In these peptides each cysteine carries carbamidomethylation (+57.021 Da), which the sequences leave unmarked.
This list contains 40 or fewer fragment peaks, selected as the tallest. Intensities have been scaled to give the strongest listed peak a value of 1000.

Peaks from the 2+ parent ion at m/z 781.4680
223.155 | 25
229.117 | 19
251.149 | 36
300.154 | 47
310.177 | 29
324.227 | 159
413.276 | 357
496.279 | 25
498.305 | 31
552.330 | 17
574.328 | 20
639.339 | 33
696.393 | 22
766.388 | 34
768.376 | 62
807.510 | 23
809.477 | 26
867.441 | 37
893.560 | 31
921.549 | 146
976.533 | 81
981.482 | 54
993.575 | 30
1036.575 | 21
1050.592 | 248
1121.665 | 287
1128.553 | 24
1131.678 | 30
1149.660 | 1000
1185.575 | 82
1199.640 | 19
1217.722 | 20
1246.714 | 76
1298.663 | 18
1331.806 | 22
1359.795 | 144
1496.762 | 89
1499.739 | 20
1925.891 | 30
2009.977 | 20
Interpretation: VTIVPSIKESVYVK
Match confidence: uncertain
Measured neutral mass: 1560.921 Da
Annotation: 1149.660 is y10; 413.276 is b4

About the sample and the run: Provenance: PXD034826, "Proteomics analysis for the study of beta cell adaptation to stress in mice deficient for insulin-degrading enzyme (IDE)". organism=Mus musculus. Digest: trypsin. Which instrument? timsTOF. Fragments with a clear isotope pattern were recalculated as singly charged ions.